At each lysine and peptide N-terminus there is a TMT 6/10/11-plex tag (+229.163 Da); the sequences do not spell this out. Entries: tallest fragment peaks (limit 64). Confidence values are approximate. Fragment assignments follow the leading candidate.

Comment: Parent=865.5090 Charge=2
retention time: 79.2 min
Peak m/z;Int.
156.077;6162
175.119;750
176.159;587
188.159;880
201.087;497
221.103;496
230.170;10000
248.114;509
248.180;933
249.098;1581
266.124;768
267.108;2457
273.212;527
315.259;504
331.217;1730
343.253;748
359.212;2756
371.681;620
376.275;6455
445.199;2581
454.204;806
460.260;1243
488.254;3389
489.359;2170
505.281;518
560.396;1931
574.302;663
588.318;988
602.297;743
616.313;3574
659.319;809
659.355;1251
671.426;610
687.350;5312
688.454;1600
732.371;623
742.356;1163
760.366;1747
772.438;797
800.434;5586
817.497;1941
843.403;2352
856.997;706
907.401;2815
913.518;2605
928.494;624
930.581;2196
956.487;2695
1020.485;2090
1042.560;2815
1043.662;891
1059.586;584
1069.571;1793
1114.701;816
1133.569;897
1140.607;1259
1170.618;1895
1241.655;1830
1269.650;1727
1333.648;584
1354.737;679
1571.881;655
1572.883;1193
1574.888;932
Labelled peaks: 230.170: intact tag; 376.275: y1; 800.434: b5; 687.350: b4; 616.313: b3; 488.254: b2; 1042.560: b7; 359.212: b1; 913.518: b6; 930.581: y6; 489.359: y2; 817.497: y5; 560.396: y3; 1170.618: b8; 1241.655: b9; 331.217: a1; 688.454: y4; 659.355: a4; 460.260: a2; 588.318: a3; 1043.662: y7; 1114.701: y8; 772.438: a5; 856.997: precursor-NH3^2; 1354.737: b10; 671.426: y4-NH3
Proposed sequence: EEQALLEQAIK [99%]
PTMs: only the fixed ones; Precursor mass error: +0.4 ppm; Share of listed intensity explained: 58%; Bond coverage: 10 of 10; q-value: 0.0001; Protein match: LD23875p (Dmel\CG10565, Q9VP77); Position in protein: 589-599; Species: Drosophila melanogaster; Neutral mass: 1729.003 Da; Residues the ladder does not order: none

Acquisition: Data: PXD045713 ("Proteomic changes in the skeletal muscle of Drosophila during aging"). Organism: Drosophila melanogaster. The sample: run type: fraction series; strain: w1118; material: thorax (skeletal muscle), male; mixed conditions: age 1 week and 8 weeks; fraction: 6. Proteolysis was carried out with trypsin. Mass spectrometer: Orbitrap Fusion. Fragmentation method: HCD.